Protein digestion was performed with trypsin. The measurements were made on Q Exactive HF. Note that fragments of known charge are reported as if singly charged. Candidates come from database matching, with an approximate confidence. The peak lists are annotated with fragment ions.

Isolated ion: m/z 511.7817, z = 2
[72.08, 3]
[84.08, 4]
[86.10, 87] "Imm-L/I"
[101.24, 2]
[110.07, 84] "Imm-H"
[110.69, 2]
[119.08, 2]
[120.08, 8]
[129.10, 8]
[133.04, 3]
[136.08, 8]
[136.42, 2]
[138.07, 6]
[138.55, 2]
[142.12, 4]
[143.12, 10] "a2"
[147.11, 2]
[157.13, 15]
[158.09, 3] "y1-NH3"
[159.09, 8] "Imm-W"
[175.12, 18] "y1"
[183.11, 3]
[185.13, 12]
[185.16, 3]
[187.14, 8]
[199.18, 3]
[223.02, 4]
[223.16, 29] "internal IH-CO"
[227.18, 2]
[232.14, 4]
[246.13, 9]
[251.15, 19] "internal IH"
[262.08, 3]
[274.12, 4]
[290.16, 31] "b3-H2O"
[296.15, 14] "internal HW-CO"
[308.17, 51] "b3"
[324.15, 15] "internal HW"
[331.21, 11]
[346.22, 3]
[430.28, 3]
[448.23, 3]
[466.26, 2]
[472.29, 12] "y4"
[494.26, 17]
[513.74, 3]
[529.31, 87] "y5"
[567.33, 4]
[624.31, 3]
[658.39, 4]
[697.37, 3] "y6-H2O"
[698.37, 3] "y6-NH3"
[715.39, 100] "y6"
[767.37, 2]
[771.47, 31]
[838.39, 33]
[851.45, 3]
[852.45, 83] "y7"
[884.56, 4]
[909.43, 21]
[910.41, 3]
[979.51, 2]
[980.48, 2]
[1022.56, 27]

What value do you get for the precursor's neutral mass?
1021.549 Da, which is the difference m/z − 1.00728 multiplied by 2.

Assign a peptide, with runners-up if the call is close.
GIHWGPISR
How sure: confident, 99%

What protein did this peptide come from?
Peptide transporter PTR2 (SMACR_07567, A0A8S8ZVS7), residues 429 to 437.

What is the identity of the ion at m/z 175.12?
mz=175.12; ion=y1; description=the last residue (R), charge 1+

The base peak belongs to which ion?
mz=715.39; ion=y6; description=the last 6 residues (WGPISR), charge 1+

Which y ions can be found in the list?
y1, y4, y5, y6 and y7.